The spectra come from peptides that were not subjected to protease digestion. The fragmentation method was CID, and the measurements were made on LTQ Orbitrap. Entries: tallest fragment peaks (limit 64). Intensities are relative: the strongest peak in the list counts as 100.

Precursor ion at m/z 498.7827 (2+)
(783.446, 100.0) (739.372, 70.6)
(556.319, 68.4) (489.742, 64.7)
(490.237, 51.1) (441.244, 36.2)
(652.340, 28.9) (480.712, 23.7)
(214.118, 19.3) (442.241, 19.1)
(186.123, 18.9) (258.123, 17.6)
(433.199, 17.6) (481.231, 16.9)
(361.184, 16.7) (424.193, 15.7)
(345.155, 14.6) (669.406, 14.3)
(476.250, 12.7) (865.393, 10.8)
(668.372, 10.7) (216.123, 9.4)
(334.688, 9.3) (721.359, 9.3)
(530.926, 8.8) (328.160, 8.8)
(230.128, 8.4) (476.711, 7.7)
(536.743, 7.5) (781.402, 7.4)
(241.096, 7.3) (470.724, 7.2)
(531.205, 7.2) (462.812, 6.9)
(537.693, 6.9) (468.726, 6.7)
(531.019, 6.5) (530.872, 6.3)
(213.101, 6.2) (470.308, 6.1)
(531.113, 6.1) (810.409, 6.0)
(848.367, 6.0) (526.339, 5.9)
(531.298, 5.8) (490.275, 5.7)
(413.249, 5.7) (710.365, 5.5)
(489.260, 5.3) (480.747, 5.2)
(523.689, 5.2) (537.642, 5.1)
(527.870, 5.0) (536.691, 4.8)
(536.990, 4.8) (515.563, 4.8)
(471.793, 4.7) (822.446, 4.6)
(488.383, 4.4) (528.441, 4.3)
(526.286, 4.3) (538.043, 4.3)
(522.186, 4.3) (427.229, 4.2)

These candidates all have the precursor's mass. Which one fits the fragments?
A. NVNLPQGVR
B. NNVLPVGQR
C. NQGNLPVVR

Choice A, NVNLPQGVR. Matching b and y ions: 7 for A, 5 for B and 2 for C.

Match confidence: secure, 99%
What each peak is: 186.123 is a2, 214.118 is b2, 328.160 is b3, 413.249 is a4, 441.244 is b4, 442.241 is y4-NH3, 556.319 is y5, 669.406 is y6, 783.446 is y7, 822.446 is b8
Likely co-fragmented peptide: WASPQHSAL (2+), giving 258.123 is b2, 345.155 is b3, 427.229 is y4, 652.340 is y6, 739.372 is y7, 810.409 is y8, 865.393 is b8